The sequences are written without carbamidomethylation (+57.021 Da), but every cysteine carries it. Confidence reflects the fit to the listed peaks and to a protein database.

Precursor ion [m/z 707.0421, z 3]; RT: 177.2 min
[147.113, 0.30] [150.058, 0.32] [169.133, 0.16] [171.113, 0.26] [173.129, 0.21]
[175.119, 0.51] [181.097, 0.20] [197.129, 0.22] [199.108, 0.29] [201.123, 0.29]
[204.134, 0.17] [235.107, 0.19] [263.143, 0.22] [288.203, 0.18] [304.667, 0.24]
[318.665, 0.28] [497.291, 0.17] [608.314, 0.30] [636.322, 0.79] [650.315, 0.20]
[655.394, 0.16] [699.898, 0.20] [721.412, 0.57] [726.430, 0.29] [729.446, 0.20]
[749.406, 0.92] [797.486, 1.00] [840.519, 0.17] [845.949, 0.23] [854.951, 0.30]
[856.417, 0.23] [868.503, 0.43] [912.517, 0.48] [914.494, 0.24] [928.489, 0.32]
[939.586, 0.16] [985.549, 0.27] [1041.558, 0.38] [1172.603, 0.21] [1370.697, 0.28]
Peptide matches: {"DRNLHIPTMEN(deam)GPELILR": "strong"}
Modifications: deamidation on N11
Chemical formula: C91H151N27O29S
Monoisotopic mass: 2118.0892 Da
Error: +7.2 ppm
Explained intensity: 51%
Bonds covered: 8 of 17
Protein's organism: Homo sapiens
Measured neutral mass: 2118.104 Da
Matched peaks: 797.486 = y(7); 749.406 = b(6); 636.322 = b(5); 721.412 = a(6); 175.119 = y(1); 912.517 = y(8); 1041.558 = y(9); 199.108 = PT internal; 1370.697 = y(12); 318.665 = b(5)²⁺; 171.113 = PT-CO internal; 1172.603 = y(10); 181.097 = PT-H2O internal; 288.203 = y(2)

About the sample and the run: The sample derives from Homo sapiens. Experimental condition: material: cell line; strain: COV318. The proteins underwent trypsin digestion. Fragmentation was carried out by HCD.